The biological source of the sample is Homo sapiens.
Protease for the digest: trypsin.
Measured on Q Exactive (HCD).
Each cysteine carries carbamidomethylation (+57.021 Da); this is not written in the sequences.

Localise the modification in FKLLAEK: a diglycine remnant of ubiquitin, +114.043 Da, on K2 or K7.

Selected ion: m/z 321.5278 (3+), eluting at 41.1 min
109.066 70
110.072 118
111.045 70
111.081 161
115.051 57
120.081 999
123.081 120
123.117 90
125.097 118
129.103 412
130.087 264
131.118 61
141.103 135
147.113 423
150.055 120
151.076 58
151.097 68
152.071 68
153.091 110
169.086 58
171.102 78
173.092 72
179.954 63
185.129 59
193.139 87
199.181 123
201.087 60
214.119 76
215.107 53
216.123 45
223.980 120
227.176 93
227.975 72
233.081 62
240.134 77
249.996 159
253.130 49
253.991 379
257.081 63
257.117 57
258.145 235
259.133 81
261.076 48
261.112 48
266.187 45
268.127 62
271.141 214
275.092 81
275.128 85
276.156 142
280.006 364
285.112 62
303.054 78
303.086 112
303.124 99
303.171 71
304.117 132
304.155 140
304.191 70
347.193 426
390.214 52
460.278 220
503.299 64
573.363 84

Judged by y1 at 147.113, y3 at 347.193 and y4 at 460.278, the fit is to K2 and not to K7. The modification is assigned to K2: FK[GG]LLAEK.

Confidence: firm, 98%
Labelled peaks: y1 +K = 147.113, y2 +E = 276.156, y3 +A = 347.193, y4 +L = 460.278, y5 +L = 573.363, b2 +FK[GG] = 390.214, b3 +L = 503.299, y1-H2O = 129.103, y1-NH3 = 130.087, y2-H2O = 258.145, y2-NH3 = 259.133, immonium F = 120.081